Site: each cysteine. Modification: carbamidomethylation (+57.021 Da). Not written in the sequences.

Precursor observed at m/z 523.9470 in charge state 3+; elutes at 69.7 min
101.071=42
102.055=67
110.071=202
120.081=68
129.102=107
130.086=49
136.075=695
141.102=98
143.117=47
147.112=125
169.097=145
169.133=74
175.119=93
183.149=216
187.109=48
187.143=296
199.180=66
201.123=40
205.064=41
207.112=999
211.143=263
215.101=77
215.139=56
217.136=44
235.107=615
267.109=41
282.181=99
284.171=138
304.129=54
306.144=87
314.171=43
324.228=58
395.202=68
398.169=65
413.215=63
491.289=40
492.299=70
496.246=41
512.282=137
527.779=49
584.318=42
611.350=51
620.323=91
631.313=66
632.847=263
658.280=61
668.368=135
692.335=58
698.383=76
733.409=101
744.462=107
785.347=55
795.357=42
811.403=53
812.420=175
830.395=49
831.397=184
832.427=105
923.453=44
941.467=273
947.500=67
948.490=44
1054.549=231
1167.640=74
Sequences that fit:
1) AYAPLIENSVVEHK, firm
Precursor error: -0.4 ppm
Explained intensity: 71%
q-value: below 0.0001
Precursor neutral mass: 1568.819 Da
Stretches of unproven order: A1-Y2
Explained peaks:
101.071=42 = ?
102.055=67 = immonium E
110.071=202 = immonium H
120.081=68 = ?
129.102=107 = y1-H2O
130.086=49 = y1-NH3
136.075=695 = immonium Y
141.102=98 = internal AP-CO
143.117=47 = ?
147.112=125 = y1
169.097=145 = internal AP
169.133=74 = ?
175.119=93 = ?
183.149=216 = internal PL-CO
187.109=48 = internal SV
187.143=296 = ?
199.180=66 = ?
201.123=40 = ?
205.064=41 = ?
207.112=999 = y3^2
211.143=263 = internal PL
215.101=77 = ?
215.139=56 = ?
217.136=44 = ?
235.107=615 = b2
267.109=41 = internal EH
282.181=99 = internal APL
284.171=138 = y2
304.129=54 = ?
306.144=87 = b3
314.171=43 = ?
324.228=58 = internal PLI
395.202=68 = y3-H2O
398.169=65 = ?
413.215=63 = y3
491.289=40 = ?
492.299=70 = ?
496.246=41 = ?
512.282=137 = y4
527.779=49 = y9^2
584.318=42 = y10^2
611.350=51 = y5
620.323=91 = ?
631.313=66 = ?
632.847=263 = y11^2
658.280=61 = ?
668.368=135 = y12^2
692.335=58 = ?
698.383=76 = y6
733.409=101 = ?
744.462=107 = ?
785.347=55 = ?
795.357=42 = ?
811.403=53 = ?
812.420=175 = y7
830.395=49 = ?
831.397=184 = ?
832.427=105 = ?
923.453=44 = y8-H2O
941.467=273 = y8
947.500=67 = ?
948.490=44 = ?
1054.549=231 = y9
1167.640=74 = y10
Another precursor seems to contribute: VDVLEGSLSK (2+, m/z 523.79): b2 215.101, b3 314.171, y6 620.323, y7 733.409, y9 947.500

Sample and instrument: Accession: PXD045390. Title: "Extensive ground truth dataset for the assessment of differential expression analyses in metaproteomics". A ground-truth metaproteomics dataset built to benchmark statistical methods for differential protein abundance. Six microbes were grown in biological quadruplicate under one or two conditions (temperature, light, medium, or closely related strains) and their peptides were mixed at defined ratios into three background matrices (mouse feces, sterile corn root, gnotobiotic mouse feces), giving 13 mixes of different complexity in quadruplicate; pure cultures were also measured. Protease used: trypsin. Fragmentation: HCD; instrument: Orbitrap Exploris 480.